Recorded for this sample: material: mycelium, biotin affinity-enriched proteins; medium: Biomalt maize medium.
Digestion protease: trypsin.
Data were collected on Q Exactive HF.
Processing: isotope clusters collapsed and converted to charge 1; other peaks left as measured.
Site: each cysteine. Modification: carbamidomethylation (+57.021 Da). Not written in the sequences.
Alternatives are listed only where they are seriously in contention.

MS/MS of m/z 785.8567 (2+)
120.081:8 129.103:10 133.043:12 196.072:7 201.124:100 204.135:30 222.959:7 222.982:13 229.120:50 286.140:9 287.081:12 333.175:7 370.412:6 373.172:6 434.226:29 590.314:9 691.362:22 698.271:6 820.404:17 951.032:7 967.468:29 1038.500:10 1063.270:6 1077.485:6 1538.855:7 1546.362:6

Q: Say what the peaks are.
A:
a2 201.124
b2 229.120
y2 204.135
y9 967.468
y4 434.226
y7 691.362
y8 820.404
immonium C(cam) 133.043
y1-18 129.103
y10 1038.500
b3 286.140
y6 590.314
immonium F 120.081
y3 333.175
b4 373.172

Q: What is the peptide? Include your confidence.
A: DLGSCAFETGVTEGK - very high, 99%